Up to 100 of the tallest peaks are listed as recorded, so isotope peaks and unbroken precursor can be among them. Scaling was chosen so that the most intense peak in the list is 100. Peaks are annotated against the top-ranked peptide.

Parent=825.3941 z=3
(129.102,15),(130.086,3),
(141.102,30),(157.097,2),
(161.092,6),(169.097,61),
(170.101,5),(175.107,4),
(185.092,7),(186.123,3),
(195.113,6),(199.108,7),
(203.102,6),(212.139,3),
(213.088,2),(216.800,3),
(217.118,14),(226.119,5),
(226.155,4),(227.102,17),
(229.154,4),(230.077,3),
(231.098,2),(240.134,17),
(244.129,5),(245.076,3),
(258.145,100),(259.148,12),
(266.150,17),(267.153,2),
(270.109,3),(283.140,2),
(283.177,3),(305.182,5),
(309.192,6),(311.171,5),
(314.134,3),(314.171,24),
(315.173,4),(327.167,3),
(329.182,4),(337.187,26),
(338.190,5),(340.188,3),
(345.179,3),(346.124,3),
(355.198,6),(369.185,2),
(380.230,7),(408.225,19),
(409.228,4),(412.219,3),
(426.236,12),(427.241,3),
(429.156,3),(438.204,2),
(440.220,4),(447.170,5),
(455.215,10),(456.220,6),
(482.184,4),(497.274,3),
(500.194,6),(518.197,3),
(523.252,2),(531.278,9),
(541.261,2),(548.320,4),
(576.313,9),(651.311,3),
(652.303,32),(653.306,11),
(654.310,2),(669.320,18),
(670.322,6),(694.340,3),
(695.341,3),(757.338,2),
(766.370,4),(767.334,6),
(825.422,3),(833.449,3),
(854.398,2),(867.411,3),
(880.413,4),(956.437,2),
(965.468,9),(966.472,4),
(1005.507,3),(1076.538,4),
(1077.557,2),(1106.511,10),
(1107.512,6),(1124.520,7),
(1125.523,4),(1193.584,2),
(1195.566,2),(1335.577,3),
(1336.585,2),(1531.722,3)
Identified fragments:
- y2, 161.09
- a2, 175.11
- b2-18, 185.09
- b2, 203.10
- y3-18, 240.13
- y3, 258.15
- y3 iso1, 259.15
- PPA internal, 266.15
- PPA internal iso1, 267.15
- y4-18, 311.17
- b3-18, 314.13
- PAAS internal, 327.17
- y4, 329.18
- PPAA internal, 337.19
- PPAA internal iso1, 338.19
- TED internal, 346.12
- EPK internal, 355.20
- PPAAA internal, 408.23
- PPAAA internal iso1, 409.23
- PKAD internal, 412.22
- y5, 426.24
- y5 iso1, 427.24
- b4-18, 429.16
- b4, 447.17
- y6, 497.27
- b5-18, 500.19
- PKADE internal, 541.26
- PKADEQ internal, 669.32
- PKADEQ internal iso1, 670.32
- y15-17^2, 694.34
- b8, 757.34
- y10, 833.45
- y22-18^2, 1005.51
Candidates:
- TTEDAPAASEPKADEQPPAAAPAPAA, probability 0.90
Molecular formula: C105H164N28O41 | Calculated mass: 2473.1609 Da | Matched intensity: 42% | From protein: 14-3-3 protein (CC77DRAFT_1060970, A0A177DQ82) | Residues: 255-280

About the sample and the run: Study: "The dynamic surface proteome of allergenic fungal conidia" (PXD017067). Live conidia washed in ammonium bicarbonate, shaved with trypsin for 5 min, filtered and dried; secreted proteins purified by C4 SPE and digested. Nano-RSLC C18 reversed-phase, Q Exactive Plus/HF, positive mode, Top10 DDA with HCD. Experimental condition: organism: Alternaria alternata; material: resting conidia. The digestion used trypsin.